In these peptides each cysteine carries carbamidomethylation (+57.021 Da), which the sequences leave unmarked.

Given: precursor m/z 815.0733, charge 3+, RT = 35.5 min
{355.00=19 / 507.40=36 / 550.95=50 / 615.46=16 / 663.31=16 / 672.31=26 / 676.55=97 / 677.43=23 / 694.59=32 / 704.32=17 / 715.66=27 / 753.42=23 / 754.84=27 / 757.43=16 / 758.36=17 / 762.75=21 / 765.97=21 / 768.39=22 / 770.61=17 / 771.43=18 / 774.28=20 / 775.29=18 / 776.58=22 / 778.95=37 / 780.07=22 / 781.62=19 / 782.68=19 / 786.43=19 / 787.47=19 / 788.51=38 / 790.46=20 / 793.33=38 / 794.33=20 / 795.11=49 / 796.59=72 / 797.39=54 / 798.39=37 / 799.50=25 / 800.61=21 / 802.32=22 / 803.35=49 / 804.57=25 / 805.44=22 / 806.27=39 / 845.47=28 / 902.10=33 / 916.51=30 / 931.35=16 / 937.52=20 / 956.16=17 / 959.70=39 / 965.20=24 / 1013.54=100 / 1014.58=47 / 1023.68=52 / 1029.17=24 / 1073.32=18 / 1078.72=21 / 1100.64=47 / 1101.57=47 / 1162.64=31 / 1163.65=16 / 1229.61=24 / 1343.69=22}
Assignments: 550.95 = y(10)++ or b(11)++ | 615.46 = y(11)++ | 672.31 = b(13)++ or y(12)++ | 715.66 = b(14)++ or y(20)+++ | 753.42 = y(21)+++ | 758.36 = y(6) | 793.33 = y(15)++ | 845.47 = y(7) | 902.10 = y(17)++ | 916.51 = y(8) | 959.70 = y(18)++ | 1013.54 = y(9) | 1014.58 = y(9) isotope | 1023.68 = y(19)++ | 1029.17 = b(20)++ | 1073.32 = y(20)++ | 1078.72 = b(21)++ | 1100.64 = y(10) | 1229.61 = y(11) | 1343.69 = b(13)
Best candidate: ANLVKN(deam)GCGGEIESPASSFHVLR 95%
Modifications: deamidation on N6
Elemental formula: C104H167N31O35S
Calculated monoisotopic mass: 2442.1962 Da
Precursor mass error: +0.8 ppm
Matched intensity: 35%
Taxon: Homo sapiens
Measured neutral mass: 2442.198 Da
Order taken from the database: A1-N2, G7-C8, G9-I12, S18-H20, L22-R23

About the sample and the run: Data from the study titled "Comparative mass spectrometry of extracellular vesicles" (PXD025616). Organisms in this study: Homo sapiens and Mus musculus. The study profiles proteins on extracellular vesicles from highly and poorly metastatic breast cancer cell lines, human and mouse, to find metastasis-related EV cargo such as integrins. It also pulls down integrin alpha-v (ITGAV) and associated proteins from human breast cancer cell lysates to find proteins that may shuttle integrins into EVs. Sample conditions: treatment: ITGAV immunoprecipitation; extract: anti-ITGAV pull-down with streptavidin magnetic beads. Protease used: trypsin. Spectra from Orbitrap Fusion Lumos, fragmentation method CID. Fragments were measured at unit resolution, so match them within 0.5 m/z.